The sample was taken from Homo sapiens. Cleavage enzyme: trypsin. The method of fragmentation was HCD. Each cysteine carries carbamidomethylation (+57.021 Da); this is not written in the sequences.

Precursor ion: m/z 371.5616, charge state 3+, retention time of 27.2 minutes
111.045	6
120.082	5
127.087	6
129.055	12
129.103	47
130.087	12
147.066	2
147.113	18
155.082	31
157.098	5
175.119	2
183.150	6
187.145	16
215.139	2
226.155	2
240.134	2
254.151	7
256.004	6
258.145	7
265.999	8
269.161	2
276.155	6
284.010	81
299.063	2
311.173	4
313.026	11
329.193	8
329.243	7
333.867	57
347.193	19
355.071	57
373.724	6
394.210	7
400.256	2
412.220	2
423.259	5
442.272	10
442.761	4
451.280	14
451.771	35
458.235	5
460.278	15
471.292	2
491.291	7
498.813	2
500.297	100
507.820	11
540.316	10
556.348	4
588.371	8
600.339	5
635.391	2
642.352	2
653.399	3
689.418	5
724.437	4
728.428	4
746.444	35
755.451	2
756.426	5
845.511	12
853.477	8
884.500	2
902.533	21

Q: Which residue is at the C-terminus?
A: K (lysine).

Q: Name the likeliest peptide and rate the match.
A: {"LPGVGTKIAEK": 0.99}

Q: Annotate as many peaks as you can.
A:
127.09 PG-28 internal
129.10 y1-18
130.09 y1-17
147.11 y1
155.08 PG internal
157.10 GV internal
183.15 a2
254.15 PGV internal
258.15 y2-18
276.16 y2
311.17 PGVG internal
333.87 y10^3
347.19 y3
373.72 y7^2
400.26 GTKI internal
412.22 PGVGT internal
423.26 y8^2
442.27 y4-18
442.76 y9-18^2
451.77 y9^2
460.28 y4
491.29 y10-18^2
500.30 y10^2
540.32 PGVGTK internal
588.37 y5
635.39 b7-18
653.40 b7
689.42 y6
728.43 y7-18
746.44 y7
845.51 y8
902.53 y9